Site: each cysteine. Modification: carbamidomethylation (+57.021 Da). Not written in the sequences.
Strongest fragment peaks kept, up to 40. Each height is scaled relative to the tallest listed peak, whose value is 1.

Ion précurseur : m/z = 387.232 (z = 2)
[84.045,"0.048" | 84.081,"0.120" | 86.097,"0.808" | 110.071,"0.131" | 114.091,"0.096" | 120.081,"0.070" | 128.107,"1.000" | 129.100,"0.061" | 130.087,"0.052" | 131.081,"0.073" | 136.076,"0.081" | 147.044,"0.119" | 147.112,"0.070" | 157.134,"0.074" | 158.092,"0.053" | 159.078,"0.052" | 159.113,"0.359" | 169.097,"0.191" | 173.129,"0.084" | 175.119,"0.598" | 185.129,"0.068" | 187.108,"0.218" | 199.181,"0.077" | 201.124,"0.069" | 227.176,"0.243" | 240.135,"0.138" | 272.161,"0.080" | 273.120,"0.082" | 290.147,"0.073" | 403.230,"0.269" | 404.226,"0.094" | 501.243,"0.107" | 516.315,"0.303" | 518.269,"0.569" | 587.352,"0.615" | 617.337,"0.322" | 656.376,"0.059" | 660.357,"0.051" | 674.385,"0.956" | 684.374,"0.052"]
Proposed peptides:
#1 VSALIDR | near certain, 99%
Chemical formula: C33H60N10O11 | Share of listed intensity explained: 63% | Cleavages seen: 6 of 6 | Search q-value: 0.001
Peak identities:
- imm. L/I, 86.097
- int(SA-CO), 131.081
- int(AL-CO), 157.134
- y1-NH3+, 158.092
- int(SA), 159.078
- a2+, 159.113
- b2-H2O+, 169.097
- y1+, 175.119
- int(AL), 185.129
- b2+, 187.108
- int(LI-CO), 199.181
- int(LI), 227.176
- b3-H2O+, 240.135
- int(SAL), 272.161
- y2-NH3+, 273.120
- y2+, 290.147
- y3+, 403.230
- y4+, 516.315
- y5+, 587.352
- y6-H2O+, 656.376
- y6+, 674.385

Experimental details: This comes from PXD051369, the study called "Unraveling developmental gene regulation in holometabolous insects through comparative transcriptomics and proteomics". The sample was taken from Bombyx mori. The enzyme used for digestion was trypsin. The measurements used Orbitrap Exploris 480 as the mass spectrometer and HCD for fragmentation.